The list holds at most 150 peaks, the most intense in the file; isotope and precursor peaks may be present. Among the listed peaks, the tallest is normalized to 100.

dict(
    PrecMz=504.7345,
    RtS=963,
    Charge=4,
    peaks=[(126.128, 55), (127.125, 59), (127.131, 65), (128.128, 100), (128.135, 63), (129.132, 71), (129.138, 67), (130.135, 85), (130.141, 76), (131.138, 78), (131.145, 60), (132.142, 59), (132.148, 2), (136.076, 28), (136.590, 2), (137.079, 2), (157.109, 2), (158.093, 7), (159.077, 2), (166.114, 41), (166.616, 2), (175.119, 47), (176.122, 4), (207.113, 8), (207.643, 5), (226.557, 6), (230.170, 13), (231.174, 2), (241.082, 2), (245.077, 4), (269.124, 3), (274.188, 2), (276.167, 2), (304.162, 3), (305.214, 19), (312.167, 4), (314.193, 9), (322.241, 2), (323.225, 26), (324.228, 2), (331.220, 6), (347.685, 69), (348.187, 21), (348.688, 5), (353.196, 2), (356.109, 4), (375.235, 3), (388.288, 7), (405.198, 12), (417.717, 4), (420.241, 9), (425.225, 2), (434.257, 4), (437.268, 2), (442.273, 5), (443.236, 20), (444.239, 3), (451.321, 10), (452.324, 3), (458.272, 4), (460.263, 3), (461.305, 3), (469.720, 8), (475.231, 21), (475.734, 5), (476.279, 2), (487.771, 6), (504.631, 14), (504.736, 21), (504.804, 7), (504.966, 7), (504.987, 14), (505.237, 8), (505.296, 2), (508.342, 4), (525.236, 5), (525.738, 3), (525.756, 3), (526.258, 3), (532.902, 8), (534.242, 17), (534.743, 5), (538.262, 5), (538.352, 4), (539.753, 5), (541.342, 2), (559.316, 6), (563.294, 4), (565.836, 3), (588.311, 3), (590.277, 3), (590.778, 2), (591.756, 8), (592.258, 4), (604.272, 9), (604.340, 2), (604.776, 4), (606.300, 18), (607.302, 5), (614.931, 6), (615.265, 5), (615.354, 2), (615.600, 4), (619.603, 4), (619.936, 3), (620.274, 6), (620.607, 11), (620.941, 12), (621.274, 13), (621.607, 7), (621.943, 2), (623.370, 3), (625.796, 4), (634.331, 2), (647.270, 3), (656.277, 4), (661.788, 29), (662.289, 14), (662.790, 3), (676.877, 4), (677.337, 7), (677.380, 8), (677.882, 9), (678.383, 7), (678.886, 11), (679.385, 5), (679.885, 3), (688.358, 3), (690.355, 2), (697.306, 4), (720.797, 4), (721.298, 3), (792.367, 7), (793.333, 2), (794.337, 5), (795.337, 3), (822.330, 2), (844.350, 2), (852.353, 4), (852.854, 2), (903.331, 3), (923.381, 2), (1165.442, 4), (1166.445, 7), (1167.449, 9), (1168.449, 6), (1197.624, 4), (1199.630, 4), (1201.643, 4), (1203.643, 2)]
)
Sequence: (tmtpro)-DREEDEEDAYERR 0.99
Elemental formula: C75[13C]7H127N23[15N]2O34; Error: -3.2 ppm; Explained intensity: 78%; Cleavages seen: 12 of 12; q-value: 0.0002; Neutral mass: 2014.909 Da
Ion assignments:
* 126.128 = reporter
* 127.125 = reporter
* 127.131 = reporter
* 128.128 = reporter
* 128.135 = reporter
* 129.132 = reporter
* 129.138 = reporter
* 130.135 = reporter
* 130.141 = reporter
* 131.138 = reporter
* 131.145 = reporter
* 132.142 = reporter
* 132.148 = reporter
* 136.076 = Imm-Y
* 137.079 = Imm-Y iso1
* 157.109 = y1-H2O
* 158.093 = y1-NH3
* 166.114 = y2²⁺
* 166.616 = y2²⁺ iso1
* 175.119 = y1
* 176.122 = y1 iso1
* 245.077 = internal ED
* 305.214 = tag ion
* 312.167 = y4²⁺
* 314.193 = y2-NH3
* 331.220 = y2
* 347.685 = y5²⁺
* 348.187 = y5²⁺ iso1
* 348.688 = y5²⁺ iso2
* 353.196 = b3²⁺
* 405.198 = y6²⁺
* 417.717 = b4²⁺
* 420.241 = b1
* 443.236 = y3-NH3
* 444.239 = y3-NH3 iso1
* 460.263 = y3
* 469.720 = y7²⁺
* 475.231 = b5²⁺
* 475.734 = b5²⁺ iso1
* 504.736 = prec⁴⁺
* 504.987 = prec⁴⁺ iso1
* 505.237 = prec⁴⁺ iso2
* 525.236 = y8-H2O²⁺
* 525.738 = y8-H2O²⁺ iso1
* 532.902 = y12³⁺
* 534.242 = y8²⁺
* 534.743 = y8²⁺ iso1
* 539.753 = b6²⁺
* 559.316 = b2-NH3
* 591.756 = y9²⁺
* 592.258 = y9²⁺ iso1
* 604.272 = b7²⁺
* 604.776 = b7²⁺ iso1
* 606.300 = y4-NH3
* 607.302 = y4-NH3 iso1
* 647.270 = y10-H2O²⁺
* 656.277 = y10²⁺
* 661.788 = b8²⁺
* 662.289 = b8²⁺ iso1
* 662.790 = b8²⁺ iso2
* 677.337 = y5-NH3
* 688.358 = b3-NH3
* 697.306 = b9²⁺
* 720.797 = y11²⁺
* 721.298 = y11²⁺ iso1
* 792.367 = y6-NH3

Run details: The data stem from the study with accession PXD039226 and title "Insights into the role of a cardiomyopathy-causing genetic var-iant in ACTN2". Organism of origin: Mus musculus. E15.5 ventricular samples prepared and TMTpro 16-plex labelled with the EasyPep mini MS sample prep kit; LC-MS/MS on a Q Exactive HF; Proteome Discoverer 2.2 search against UniProt at 5% FDR. Conditions of this sample: strain: C57BL/6J; material: embryonic heart ventricle; time: embryonic day 15.5; multiplexed genotypes: wild type and homozygous Actn2 p.Met228Thr (6 each). Proteins were proteolysed with trypsin. The spectra were recorded on Q Exactive HF.